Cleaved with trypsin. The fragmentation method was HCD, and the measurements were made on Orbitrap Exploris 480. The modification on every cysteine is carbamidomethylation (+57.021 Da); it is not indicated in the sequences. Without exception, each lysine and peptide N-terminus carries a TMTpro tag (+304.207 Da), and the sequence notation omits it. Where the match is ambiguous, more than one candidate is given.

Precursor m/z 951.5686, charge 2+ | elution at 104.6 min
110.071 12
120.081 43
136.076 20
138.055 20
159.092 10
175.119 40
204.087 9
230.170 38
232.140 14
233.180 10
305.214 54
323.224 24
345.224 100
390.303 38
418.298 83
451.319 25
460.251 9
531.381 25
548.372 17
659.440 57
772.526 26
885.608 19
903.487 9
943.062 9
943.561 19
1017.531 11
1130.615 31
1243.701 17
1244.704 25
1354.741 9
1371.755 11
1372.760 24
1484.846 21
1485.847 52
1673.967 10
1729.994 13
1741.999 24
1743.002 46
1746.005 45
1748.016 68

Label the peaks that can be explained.
175.119 [y1] | 232.140 [y2] | 305.214 [intact tag] | 345.224 [y3] | 390.303 [a1] | 418.298 [b1] | 460.251 [y4] | 531.381 [b2] | 659.440 [b3] | 772.526 [b4] | 885.608 [b5] | 903.487 [y8] | 943.062 [prec-17^2] | 943.561 [prec-17^2 iso1] | 1017.531 [y9] | 1130.615 [y10] | 1243.701 [y11] | 1244.704 [y11 iso1] | 1354.741 [y12-17] | 1371.755 [y12] | 1484.846 [y13]

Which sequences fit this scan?
ILQILNTQITDIGR (0.99)